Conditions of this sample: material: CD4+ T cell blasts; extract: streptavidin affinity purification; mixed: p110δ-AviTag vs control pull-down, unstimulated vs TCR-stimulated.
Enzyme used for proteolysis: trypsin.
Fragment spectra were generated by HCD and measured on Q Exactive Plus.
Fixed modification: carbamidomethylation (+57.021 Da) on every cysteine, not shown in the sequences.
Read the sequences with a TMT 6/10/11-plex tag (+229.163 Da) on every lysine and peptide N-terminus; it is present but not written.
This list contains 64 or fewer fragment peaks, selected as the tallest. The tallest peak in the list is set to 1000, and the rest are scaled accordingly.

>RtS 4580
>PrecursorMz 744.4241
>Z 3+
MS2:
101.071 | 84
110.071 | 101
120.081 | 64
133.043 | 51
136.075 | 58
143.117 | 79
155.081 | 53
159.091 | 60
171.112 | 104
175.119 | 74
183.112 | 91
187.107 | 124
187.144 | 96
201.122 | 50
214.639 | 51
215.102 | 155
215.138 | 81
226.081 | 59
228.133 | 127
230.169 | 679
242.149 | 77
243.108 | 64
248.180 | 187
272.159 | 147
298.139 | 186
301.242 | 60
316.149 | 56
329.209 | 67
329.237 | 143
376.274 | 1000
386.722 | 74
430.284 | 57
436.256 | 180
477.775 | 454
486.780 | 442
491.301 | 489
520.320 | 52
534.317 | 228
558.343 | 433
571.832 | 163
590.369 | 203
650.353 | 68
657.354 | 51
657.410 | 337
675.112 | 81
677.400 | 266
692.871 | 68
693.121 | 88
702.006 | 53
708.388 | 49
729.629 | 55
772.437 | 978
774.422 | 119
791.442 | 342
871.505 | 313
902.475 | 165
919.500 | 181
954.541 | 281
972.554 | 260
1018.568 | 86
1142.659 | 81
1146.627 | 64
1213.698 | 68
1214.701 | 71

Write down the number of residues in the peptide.
Number of residues: 18.

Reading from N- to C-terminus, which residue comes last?
Lysine [K].

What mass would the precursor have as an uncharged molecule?
It comes to 2230.250 Da, via (m/z − 1.00728) × 3.

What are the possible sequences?
VTGAVDVTLGAVQNSVDK (prob. 99%)

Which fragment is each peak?
101.071 is imm. Q, 143.117 is internal-AV-CO, 171.112 is internal-AV, 183.112 is internal-VT-H2O, 187.107 is internal-SV, 187.144 is internal-TL-CO, 201.122 is internal-VT, 215.102 is internal-VD, 215.138 is internal-TL, 228.133 is internal-VQ, 230.169 is tag ion, 242.149 is internal-LGA, 243.108 is internal-QN, 272.159 is internal-TLG, 298.139 is internal-DVT-H2O, 301.242 is a1, 316.149 is internal-DVT, 329.237 is b1, 376.274 is y1, 430.284 is b2, 491.301 is y2, 558.343 is b4, 590.369 is y3, 657.410 is b5, 677.400 is y4, 772.437 is b6, 774.422 is y5-NH3, 791.442 is y5, 871.505 is b7, 902.475 is y6-NH3, 919.500 is y6, 954.541 is b8-H2O, 972.554 is b8, 1018.568 is y7, 1142.659 is b10, 1146.627 is y9, 1213.698 is b11, 1214.701 is b11 M+1

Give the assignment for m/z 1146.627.
m/z 1146.627 corresponds to y9, i.e. the last 9 residues (GAVQNSVDK), charge 1+.

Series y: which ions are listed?
y1, y2, y3, y4, y5, y6, y7 and y9.

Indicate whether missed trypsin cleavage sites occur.
There are none.